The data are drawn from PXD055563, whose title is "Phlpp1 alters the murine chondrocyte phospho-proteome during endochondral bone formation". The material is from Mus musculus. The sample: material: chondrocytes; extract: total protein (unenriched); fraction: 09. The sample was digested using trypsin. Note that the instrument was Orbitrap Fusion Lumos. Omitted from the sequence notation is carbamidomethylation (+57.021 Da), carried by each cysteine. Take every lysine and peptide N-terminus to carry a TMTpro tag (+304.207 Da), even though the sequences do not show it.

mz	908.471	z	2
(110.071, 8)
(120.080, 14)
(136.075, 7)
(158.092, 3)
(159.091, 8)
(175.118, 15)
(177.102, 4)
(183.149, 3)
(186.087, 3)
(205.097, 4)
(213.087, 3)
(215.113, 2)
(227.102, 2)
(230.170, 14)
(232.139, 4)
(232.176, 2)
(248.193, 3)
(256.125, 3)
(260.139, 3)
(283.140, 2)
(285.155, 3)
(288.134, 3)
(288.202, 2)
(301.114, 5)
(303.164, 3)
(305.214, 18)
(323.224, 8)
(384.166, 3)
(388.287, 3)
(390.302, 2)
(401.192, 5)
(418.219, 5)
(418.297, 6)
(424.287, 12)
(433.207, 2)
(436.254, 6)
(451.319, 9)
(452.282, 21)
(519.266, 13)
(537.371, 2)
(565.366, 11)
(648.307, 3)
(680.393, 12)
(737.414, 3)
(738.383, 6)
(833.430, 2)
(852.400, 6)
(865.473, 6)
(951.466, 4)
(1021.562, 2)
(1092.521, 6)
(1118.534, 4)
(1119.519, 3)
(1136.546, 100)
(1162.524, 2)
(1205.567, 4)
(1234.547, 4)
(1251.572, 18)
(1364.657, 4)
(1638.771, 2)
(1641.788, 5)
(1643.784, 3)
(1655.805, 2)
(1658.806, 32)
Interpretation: FLN[+0.9840]GQVGFETWGR
Probability correct: 99%
Mods: deamidation on N3; Theoretical neutral mass: 1814.9276 Da; Explained intensity: 68%; Cleavages seen: 12 of 12; From protein: Divergent protein kinase domain 2A (Dipk2a, Q3USZ8); Protein positions: 67-79; Measured neutral mass: 1814.927 Da; Residues the ladder does not order: none
Peak annotations: [(1136.546, "y10+"), (452.282, "b1+"), (305.214, "intact tag"), (1251.572, "y11+"), (175.118, "y1+"), (120.080, "imm F"), (519.266, "y4+"), (424.287, "a1+"), (680.393, "b3+"), (565.366, "b2+"), (159.091, "imm W"), (865.473, "b5+"), (852.400, "y7+"), (401.192, "y3-NH3+"), (418.219, "y3+"), (301.114, "int. N[+0.9840]GQ"), (951.466, "y8+"), (1118.534, "y10-H2O+"), (232.139, "y2+"), (1234.547, "y11-NH3+"), (1364.657, "y12+"), (205.097, "int. GF"), (177.102, "int. GF-CO"), (260.139, "int. TW-CO"), (288.134, "int. TW"), (158.092, "y1-NH3+"), (1119.519, "y10-NH3+"), (285.155, "int. GQV"), (737.414, "b4+"), (648.307, "y5+"), (186.087, "int. GQ"), (537.371, "a2+"), (1021.562, "b7+"), (215.113, "y2-NH3+"), (433.207, "int. VGFE")]